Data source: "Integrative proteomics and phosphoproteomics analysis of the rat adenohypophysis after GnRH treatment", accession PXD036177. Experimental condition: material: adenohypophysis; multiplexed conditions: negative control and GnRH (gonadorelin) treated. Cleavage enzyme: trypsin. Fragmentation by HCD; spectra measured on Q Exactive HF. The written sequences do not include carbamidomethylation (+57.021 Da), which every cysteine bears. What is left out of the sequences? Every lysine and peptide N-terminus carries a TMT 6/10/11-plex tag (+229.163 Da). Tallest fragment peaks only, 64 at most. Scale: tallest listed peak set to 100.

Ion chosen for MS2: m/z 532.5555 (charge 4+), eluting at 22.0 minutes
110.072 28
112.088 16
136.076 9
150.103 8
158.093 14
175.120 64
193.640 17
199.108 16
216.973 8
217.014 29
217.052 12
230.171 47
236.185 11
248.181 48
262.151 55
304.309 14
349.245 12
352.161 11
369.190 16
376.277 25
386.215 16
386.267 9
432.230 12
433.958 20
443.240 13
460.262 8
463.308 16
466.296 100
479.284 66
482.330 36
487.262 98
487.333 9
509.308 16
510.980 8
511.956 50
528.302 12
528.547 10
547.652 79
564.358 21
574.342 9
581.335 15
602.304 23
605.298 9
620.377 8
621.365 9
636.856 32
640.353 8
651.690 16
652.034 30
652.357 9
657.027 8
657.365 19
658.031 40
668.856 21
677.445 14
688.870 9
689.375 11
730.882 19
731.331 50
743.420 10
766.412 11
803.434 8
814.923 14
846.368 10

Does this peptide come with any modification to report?
Yes, it is modified: deamidation on N9.

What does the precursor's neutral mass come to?
(m/z − 1.00728) × 4 = 2126.193 Da.

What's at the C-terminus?
R = arginine.

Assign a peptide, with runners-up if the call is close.
RIPAGSLKN[+0.9840]EDTPNR
ID confidence: 99%

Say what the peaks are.
175.12 (y1), 386.22 (y3), 487.26 (y4), 731.33 (y6), 846.37 (y7), 602.30 (y8²⁺), 730.88 (y11²⁺), 814.92 (y13²⁺), 386.27 (b1), 193.64 (b1²⁺), 466.30 (b9³⁺), 509.31 (b10³⁺), 547.65 (b11³⁺), 581.34 (b12³⁺), 651.69 (b14³⁺), 158.09 (y1-NH3), 369.19 (y3-NH3), 482.33 (b2-NH3), 528.30 (precursor-NH3⁴⁺), 199.11 (TP internal), 112.09 (imm R-NH3), 230.17 (whole tag)

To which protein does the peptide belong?
Secretogranin-2 (Scg2, P10362), residues 570 to 584.

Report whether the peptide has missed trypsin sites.
2 missed, following R1 and K8.

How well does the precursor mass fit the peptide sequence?
The error is +3.7 ppm, given a calculated m/z of 532.5535.

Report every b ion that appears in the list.
b1, b9, b10, b11, b12 and b14.